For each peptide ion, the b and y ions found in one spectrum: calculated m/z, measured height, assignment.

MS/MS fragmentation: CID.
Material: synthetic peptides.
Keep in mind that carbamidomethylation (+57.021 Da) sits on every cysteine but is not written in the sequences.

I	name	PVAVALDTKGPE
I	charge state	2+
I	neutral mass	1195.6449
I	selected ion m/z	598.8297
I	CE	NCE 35
| # | m/z (Th) | I | label |
| :--- | :--- | :--- | :--- |
| 1 | 197.128 | 180 | b2 |
| 2 | 245.113 | 70 | y2 |
| 3 | 268.166 | 400 | b3 |
| 4 | 302.135 | 120 | y3 |
| 5 | 367.234 | 360 | b4 |
| 6 | 430.230 | 90 | y4 |
| 7 | 438.271 | 380 | b5 |
| 8 | 500.769 | 20 | y10^2 |
| 9 | 525.303 | 60 | b11^2 |
| 10 | 531.277 | 320 | y5 |
| 11 | 551.355 | 370 | b6 |
| 12 | 646.304 | 510 | y6 |
| 13 | 666.382 | 230 | b7 |
| 14 | 759.388 | 760 | y7 |
| 15 | 767.430 | 70 | b8 |
| 16 | 830.425 | 1000 | y8 |
| 17 | 895.525 | 210 | b9 |
| 18 | 929.494 | 330 | y9 |
| 19 | 952.546 | 130 | b10 |
| 20 | 1000.531 | 700 | y10 |
| 21 | 1099.599 | 30 | y11 |
END

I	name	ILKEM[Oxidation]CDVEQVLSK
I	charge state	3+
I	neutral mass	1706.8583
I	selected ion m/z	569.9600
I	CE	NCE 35
| # | m/z (Th) | I | label |
| :--- | :--- | :--- | :--- |
| 1 | 227.175 | 60 | b2 |
| 2 | 234.145 | 50 | y2 |
| 3 | 347.229 | 40 | y3 |
| 4 | 396.193 | 10 | b6^2 |
| 5 | 401.737 | 10 | y7^2 |
| 6 | 446.297 | 40 | y4 |
| 7 | 453.707 | 120 | b7^2 |
| 8 | 484.313 | 20 | b4 |
| 9 | 503.241 | 60 | b8^2 |
| 10 | 539.266 | 30 | y9^2 |
| 11 | 574.356 | 30 | y5 |
| 12 | 612.784 | 10 | y10^2 |
| 13 | 631.348 | 30 | b5 |
| 14 | 677.305 | 20 | y11^2 |
| 15 | 681.326 | 60 | b11^2 |
| 16 | 703.398 | 250 | y6 |
| 17 | 737.868 | 40 | b12^2 |
| 18 | 741.352 | 1000 | y12^2 |
| 19 | 781.384 | 30 | b13^2 |
| 20 | 797.894 | 410 | y13^2 |
| 21 | 802.467 | 80 | y7 |
| 22 | 906.406 | 30 | b7 |
| 23 | 917.494 | 20 | y8 |
| 24 | 1005.474 | 20 | b8 |
END

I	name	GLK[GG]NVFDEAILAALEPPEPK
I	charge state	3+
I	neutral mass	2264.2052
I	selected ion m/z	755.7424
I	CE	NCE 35
| # | m/z (Th) | I | label |
| :--- | :--- | :--- | :--- |
| 1 | 244.166 | 50 | y2 |
| 2 | 313.685 | 10 | b5^2 |
| 3 | 413.251 | 20 | b3 |
| 4 | 470.261 | 20 | y4 |
| 5 | 476.261 | 10 | y9^2 |
| 6 | 527.294 | 10 | b4 |
| 7 | 532.803 | 20 | y10^2 |
| 8 | 567.314 | 1000 | y5 |
| 9 | 601.314 | 40 | b10^2 |
| 10 | 626.362 | 30 | b5 |
| 11 | 657.856 | 80 | b11^2 |
| 12 | 689.385 | 20 | y13^2 |
| 13 | 693.375 | 130 | b12^2 |
| 14 | 696.356 | 310 | y6 |
| 15 | 728.893 | 170 | b13^2 |
| 16 | 746.898 | 10 | y14^2 |
| 17 | 773.430 | 30 | b6 |
| 18 | 785.435 | 290 | b14^2 |
| 19 | 809.440 | 190 | y7 |
| 20 | 820.432 | 20 | y15^2 |
| 21 | 849.957 | 400 | b15^2 |
| 22 | 880.477 | 150 | y8 |
| 23 | 888.457 | 10 | b7 |
| 24 | 898.483 | 10 | b16^2 |
| 25 | 926.988 | 10 | y17^2 |
| 26 | 947.009 | 10 | b17^2 |
| 27 | 951.515 | 80 | y9 |
| 28 | 1011.531 | 90 | b18^2 |
| 29 | 1017.500 | 10 | b8 |
| 30 | 1064.599 | 20 | y10 |
| 31 | 1088.537 | 20 | b9 |
| 32 | 1201.621 | 40 | b10 |
| 33 | 1314.705 | 20 | b11 |
| 34 | 1385.742 | 10 | b12 |
| 35 | 1698.906 | 20 | b15 |
END